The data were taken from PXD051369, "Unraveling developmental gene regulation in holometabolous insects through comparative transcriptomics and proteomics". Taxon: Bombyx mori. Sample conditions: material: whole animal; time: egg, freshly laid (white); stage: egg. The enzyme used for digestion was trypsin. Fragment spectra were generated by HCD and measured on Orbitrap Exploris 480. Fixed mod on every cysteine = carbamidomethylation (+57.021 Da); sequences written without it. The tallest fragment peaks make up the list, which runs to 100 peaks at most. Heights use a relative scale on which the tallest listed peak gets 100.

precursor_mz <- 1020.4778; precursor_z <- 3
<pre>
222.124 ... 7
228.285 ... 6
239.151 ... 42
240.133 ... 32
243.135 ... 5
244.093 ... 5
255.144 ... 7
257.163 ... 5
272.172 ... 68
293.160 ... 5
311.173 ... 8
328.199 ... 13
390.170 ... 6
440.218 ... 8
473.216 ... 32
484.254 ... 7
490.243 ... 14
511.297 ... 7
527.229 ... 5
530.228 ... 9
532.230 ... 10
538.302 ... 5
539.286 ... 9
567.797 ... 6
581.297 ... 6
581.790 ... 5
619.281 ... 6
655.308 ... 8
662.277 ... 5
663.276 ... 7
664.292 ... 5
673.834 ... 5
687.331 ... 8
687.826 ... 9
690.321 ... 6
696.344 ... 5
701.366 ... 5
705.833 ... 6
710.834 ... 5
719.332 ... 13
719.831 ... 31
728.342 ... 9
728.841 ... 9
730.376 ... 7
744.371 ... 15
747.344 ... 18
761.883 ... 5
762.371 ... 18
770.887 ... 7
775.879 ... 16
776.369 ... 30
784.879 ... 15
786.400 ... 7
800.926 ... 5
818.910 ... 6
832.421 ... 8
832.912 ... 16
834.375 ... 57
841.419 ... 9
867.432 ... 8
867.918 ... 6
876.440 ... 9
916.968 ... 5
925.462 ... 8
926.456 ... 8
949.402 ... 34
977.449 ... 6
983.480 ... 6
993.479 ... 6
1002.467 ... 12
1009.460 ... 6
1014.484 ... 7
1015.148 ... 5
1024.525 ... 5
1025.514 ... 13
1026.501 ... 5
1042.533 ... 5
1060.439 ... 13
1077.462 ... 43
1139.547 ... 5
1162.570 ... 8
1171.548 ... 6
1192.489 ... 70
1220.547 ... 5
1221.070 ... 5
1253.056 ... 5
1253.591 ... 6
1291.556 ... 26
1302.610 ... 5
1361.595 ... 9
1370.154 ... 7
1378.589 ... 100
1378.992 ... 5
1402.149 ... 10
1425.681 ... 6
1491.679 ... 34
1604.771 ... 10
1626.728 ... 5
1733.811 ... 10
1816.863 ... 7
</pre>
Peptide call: QKAEVYSHVHM[+15.9949]ELISVDQDSGAEW[+31.9898]PR
Confidence in the match: fairly high, 90%
Close rivals: none
PTMs: oxidation on M11 and dioxidation on W24
Elemental formula: C131H199N37O46S
Calculated monoisotopic mass: 3058.4091 Da
Precursor mass error: +0.8 ppm
Bonds covered: 17 of 25
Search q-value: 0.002
Precursor neutral mass: 3058.412 Da
Stretches of unproven order: Q1-K2, E4-V9, H10-M11, P25-R26
Marked peaks:
y2 272.17
y3 490.24
y4 619.28
y5 690.32
y6 747.34
y7 834.38
y8 949.40
y9 1077.46
y10 1192.49
y11 1291.56
y12 1378.59
y13 1491.68
y14 1604.77
y15 1733.81
y17(2+) 1009.46
y24(2+) 1402.15
b2 257.16
b3 328.20
b9 1042.53
b12(2+) 728.34
b13(2+) 784.88
b14(2+) 841.42
b22(2+) 1221.07
y2-NH3 255.14
y3-NH3 473.22
y9-NH3 1060.44
y9-H2O(2+) 530.23
y17-CH4SO(2+) 977.45
b2-H2O 239.15
b2-NH3 240.13
b3-NH3 311.17
b4-NH3 440.22
b5-H2O 538.30
b5-NH3 539.29
b6-H2O 701.37
b8-H2O 925.46
b9-H2O 1024.53
b9-NH3 1025.51
b10-NH3 1162.57
b10-H2O(2+) 581.30
b10-NH3(2+) 581.79
b11-NH3(2+) 655.31
b12-H2O(2+) 719.33
b12-NH3(2+) 719.83
b13-H2O(2+) 775.88
b13-NH3(2+) 776.37
b14-H2O(2+) 832.42
b14-NH3(2+) 832.91
b15-NH3(2+) 876.44
b17-NH3(2+) 983.48
precursor-H2O(3+) 1014.48
int EL 243.14
int DQ 244.09
int M[+15.9949]EL 390.17
int HM[+15.9949]EL 527.23
b12(2+) isotope 728.84